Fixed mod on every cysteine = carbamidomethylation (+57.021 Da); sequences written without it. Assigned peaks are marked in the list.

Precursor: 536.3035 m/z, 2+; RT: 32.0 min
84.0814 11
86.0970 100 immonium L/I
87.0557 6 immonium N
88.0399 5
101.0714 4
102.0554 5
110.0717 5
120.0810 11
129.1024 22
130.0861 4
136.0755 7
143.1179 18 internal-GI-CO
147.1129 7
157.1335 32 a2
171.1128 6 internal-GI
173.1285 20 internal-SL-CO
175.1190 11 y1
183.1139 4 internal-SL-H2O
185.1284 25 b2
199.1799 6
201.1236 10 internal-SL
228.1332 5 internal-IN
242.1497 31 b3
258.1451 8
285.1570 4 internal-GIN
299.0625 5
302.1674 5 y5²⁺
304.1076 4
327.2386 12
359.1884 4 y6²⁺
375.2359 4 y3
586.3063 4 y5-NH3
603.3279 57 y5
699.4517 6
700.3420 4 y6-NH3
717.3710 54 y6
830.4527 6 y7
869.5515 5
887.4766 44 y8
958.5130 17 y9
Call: LAGINPMSLR, almost certain
Modifications: none | Theoretical neutral mass: 1070.5906 Da | Intensity explained: 79% | Bonds covered: 7 of 9 | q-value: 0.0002 | Residues whose order the peaks leave open: P6-M7, S8-L9

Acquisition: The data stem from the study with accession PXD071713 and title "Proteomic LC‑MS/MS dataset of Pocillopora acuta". The origin of the sample is Pocillopora acuta. Experimental condition: material: whole larvae (pool of 10); time: planula larva. The protease used was trypsin. These are HCD spectra acquired on Q Exactive HF.